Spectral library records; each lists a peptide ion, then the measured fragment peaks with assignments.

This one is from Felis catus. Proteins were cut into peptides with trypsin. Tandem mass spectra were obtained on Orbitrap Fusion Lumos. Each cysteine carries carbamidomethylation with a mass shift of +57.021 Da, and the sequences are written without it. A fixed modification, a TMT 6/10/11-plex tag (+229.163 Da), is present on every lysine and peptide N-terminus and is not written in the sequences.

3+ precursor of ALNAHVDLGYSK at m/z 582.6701
104.053	34	?
110.071	708	immonium H
120.081	37	?
136.075	64	immonium Y
159.092	40	?
173.149	33	?
175.119	68	?
175.156	49	?
230.170	377	cleaved tag
301.208	64	b(1)
312.178	72	?
315.259	49	?
343.254	64	?
346.207	76	?
354.219	60	?
354.722	491	?
368.218	32	?
368.719	554	b(5)++
376.276	270	y(1)
404.256	64	?
414.291	32	b(2)
418.252	82	b(6)++
429.264	57	?
463.308	331	y(2)
467.253	38	b(7)-NH3++
475.264	84	?
475.767	987	b(7)++
489.358	37	?
505.316	50	?
518.312	44	?
528.334	373	b(3)
532.310	34	b(8)++
542.350	85	?
550.327	48	?
550.369	115	?
560.820	142	b(9)++
562.355	236	?
571.377	191	a(4)
573.339	72	?
573.813	40	?
577.001	51	?
598.369	106	?
599.372	999	b(4)
602.335	231	?
620.344	52	?
626.371	210	y(3)
682.395	38	?
683.392	595	y(4)
706.416	58	?
708.433	52	a(5)
736.431	103	b(5)
787.434	76	?
788.424	56	?
796.475	302	y(5)
821.436	190	?
859.391	34	?
910.500	45	?
911.503	530	y(6)
934.523	74	?
989.524	50	?
1006.555	243	?
1009.561	198	?
1010.570	205	y(7)
1697.463	39	?
Probability: 99%

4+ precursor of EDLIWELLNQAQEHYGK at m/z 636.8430
102.055	49	immonium E
110.071	46	immonium H
132.081	30	?
159.092	455	immonium W
170.060	62	?
187.087	73	?
199.181	30	?
215.139	33	?
216.102	29	?
226.082	37	?
230.170	61	cleaved tag
243.109	95	internal-NQ
288.135	32	internal-WE-CO
299.103	79	?
314.146	40	internal-NQA
316.130	122	internal-WE
359.213	29	b(1)
367.214	82	y(4)++
376.276	58	y(1)
422.730	26	y(5)-H2O++
429.214	31	internal-IWE
431.736	26	y(5)++
433.298	376	y(2)
443.748	53	?
474.240	414	b(2)
486.760	38	y(6)-H2O++
487.253	52	y(6)-NH3++
495.765	38	y(6)++
531.283	163	y(7)++
559.330	57	a(3)
586.310	62	y(8)-H2O++
586.801	122	y(8)-NH3++
587.324	671	b(3)
595.312	67	y(8)++
596.361	442	y(3)
600.305	26	?
634.816	42	?
643.821	100	y(9)-NH3++
652.334	398	y(9)++
657.819	52	?
672.414	110	a(4)
699.408	30	?
700.409	999	b(4)
708.307	25	?
708.876	297	y(10)++
714.361	35	?
733.420	292	y(4)
756.905	37	y(11)-NH3++
757.421	32	?
765.418	183	y(11)++
769.430	36	?
820.934	43	y(12)-H2O++
821.427	49	y(12)-NH3++
829.939	84	y(12)++
844.452	39	y(5)-H2O
858.488	46	a(5)
862.462	160	y(5)
886.482	294	b(5)
973.495	48	y(6)-NH3
987.536	27	a(6)
990.520	102	y(6)
1015.530	420	b(6)
1061.557	99	y(7)
1128.613	88	b(7)
Probability: 99%

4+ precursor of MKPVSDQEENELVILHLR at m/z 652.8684
110.071	332	immonium H
120.080	389	?
136.075	182	?
139.430	116	?
148.193	118	?
148.201	144	?
148.209	206	?
148.217	265	?
148.226	456	?
148.244	775	?
148.253	505	?
148.261	256	?
161.272	125	?
175.119	225	y(1)
175.156	120	?
178.237	306	?
186.027	119	?
197.128	148	?
204.439	114	?
230.170	710	cleaved tag
234.123	130	?
248.181	182	?
251.150	147	?
286.879	135	?
325.188	250	?
376.275	679	?
425.266	615	y(3)
436.755	367	?
441.235	154	?
457.799	152	b(4)++
482.779	700	?
489.359	572	?
508.278	169	?
527.587	161	?
538.344	206	y(4)
547.302	317	?
549.818	162	b(6)-H2O++
558.826	333	b(6)++
590.327	159	?
602.444	164	?
604.324	545	?
613.876	165	?
622.857	189	b(7)++
647.043	507	?
663.858	420	?
665.006	140	?
677.857	560	?
687.380	511	b(8)++
726.551	161	?
734.401	204	?
750.496	395	y(6)
751.901	404	b(9)++
790.937	190	?
808.920	329	b(10)++
863.580	171	y(7)
866.462	267	?
872.499	206	?
873.436	315	b(11)++
880.464	500	?
881.464	558	?
899.516	267	?
900.014	999	?
980.547	242	?
1107.626	225	?
Probability: 99%